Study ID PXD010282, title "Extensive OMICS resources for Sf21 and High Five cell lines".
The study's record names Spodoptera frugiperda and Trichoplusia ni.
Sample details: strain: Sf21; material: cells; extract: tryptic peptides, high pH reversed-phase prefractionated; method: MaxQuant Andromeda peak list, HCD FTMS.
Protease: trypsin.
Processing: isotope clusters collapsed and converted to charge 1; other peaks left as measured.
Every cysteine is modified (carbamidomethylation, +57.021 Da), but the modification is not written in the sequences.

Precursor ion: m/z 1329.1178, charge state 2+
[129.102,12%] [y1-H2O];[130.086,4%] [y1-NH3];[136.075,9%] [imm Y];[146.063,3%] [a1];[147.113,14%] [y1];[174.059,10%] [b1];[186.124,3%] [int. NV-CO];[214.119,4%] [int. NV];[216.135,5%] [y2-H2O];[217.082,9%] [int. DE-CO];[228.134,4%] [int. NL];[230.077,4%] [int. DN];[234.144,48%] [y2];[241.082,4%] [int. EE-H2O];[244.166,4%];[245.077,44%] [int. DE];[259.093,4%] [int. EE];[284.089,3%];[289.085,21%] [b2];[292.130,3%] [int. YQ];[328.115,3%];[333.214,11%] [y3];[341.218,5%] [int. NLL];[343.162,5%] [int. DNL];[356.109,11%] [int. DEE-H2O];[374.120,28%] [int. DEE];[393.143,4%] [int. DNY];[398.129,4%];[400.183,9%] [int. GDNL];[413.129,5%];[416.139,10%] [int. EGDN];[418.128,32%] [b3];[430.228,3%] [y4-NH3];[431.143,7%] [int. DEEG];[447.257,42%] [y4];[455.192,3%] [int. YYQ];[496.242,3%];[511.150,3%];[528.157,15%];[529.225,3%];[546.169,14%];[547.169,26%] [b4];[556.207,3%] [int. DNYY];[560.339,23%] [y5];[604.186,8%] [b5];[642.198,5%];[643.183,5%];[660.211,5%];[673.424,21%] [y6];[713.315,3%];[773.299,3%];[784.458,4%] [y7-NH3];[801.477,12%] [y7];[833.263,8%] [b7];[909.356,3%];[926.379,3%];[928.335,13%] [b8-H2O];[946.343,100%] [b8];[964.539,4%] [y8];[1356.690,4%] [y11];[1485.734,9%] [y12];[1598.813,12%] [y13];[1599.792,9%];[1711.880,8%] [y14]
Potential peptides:
* [Acetyl]-MDEEGDNLLLEDNYYQLLNVSK (very strong)
Chemical formula: C115H177N27O43S | Calculated monoisotopic mass: 2656.2214 Da | Precursor error: -0.1 ppm | Intensity explained: 87%